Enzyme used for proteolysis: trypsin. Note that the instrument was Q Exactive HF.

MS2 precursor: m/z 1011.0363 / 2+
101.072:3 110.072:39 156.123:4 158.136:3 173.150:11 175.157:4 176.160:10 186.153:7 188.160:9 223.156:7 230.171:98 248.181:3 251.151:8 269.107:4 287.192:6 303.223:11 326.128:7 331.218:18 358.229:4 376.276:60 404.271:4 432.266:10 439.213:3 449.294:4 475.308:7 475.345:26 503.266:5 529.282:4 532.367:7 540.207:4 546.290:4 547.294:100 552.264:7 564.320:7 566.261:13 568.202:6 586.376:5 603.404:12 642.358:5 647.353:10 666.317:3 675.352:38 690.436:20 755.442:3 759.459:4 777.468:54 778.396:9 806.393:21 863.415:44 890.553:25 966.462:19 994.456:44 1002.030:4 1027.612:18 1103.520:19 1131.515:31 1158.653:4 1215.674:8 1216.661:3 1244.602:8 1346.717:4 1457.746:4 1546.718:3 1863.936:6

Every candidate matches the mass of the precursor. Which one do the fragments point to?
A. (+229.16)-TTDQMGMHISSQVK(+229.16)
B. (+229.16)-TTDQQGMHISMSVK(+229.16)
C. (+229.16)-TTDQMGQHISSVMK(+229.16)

Answer: A ((+229.16)-TTDQMGMHISSQVK(+229.16)).

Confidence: 99%
Annotation: 547.294 = b3, 230.171 = cleaved tag, 376.276 = y1, 777.468 = y5, 863.415 = b6, 994.456 = b7, 110.072 = imm H, 675.352 = b4, 1131.515 = b8, 475.345 = y2, 890.553 = y6, 806.393 = b5, 690.436 = y4, 1103.520 = a8, 966.462 = a7, 331.218 = b1, 1027.612 = y7, 566.261 = b8(2+), 603.404 = y3, 303.223 = a1, 647.353 = a4, 432.266 = b2, 778.396 = a5, 1244.602 = b9, 1215.674 = y9, 251.151 = int(HI), 223.156 = int(HI-CO), 326.128 = int(GMH), 586.376 = y3-NH3, 1457.746 = y11-NH3, 1346.717 = y10, 404.271 = a2, 529.282 = b3-H2O, 1158.653 = y8, 759.459 = y5-H2O, 269.107 = int(MH), 1002.030 = prec-H2O(2+), 439.213 = int(GMHI), 666.317 = b10(2+), 1546.718 = b12, 101.072 = imm Q